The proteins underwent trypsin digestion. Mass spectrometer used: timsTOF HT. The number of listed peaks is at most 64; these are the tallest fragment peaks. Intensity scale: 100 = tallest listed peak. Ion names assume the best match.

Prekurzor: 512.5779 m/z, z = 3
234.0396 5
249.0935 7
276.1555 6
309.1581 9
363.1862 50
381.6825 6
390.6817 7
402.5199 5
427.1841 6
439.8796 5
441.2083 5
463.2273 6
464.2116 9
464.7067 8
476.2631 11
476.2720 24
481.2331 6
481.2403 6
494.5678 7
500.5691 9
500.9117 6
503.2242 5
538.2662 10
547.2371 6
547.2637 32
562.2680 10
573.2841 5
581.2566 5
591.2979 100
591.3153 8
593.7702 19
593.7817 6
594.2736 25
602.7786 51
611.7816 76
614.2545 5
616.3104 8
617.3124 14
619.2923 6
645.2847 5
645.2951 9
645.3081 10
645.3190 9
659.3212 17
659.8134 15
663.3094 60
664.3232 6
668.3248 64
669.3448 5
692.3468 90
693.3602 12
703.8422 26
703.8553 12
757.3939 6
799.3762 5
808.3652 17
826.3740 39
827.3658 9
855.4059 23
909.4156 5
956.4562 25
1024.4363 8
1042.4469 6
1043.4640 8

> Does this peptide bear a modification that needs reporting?
No reportable modification.

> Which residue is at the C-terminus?
Lysine [K].

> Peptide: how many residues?
Residues: 13.

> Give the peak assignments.
276.1555 y2
363.1862 y3
464.2116 b8-H2O++
476.2720 y4
481.2403 int(LEHT)
503.2242 int(HTYT)
547.2637 y9++
573.2841 y5-H2O
591.2979 y5
602.7786 y10-H2O++
611.7816 y10++
659.3212 y11-H2O++
659.8134 y11-NH3++
663.3094 b6-H2O
668.3248 y11++
692.3468 y6
703.8422 y12++
826.3740 b7-H2O
855.4059 y7
956.4562 y8
1042.4469 b9-H2O

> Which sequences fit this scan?
EALEHTYTDLSEK, probability 99%

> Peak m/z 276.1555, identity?
m/z 276.1555 corresponds to y2, i.e. the last 2 residues (EK), charge 1+.

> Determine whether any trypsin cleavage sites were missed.
No site was missed.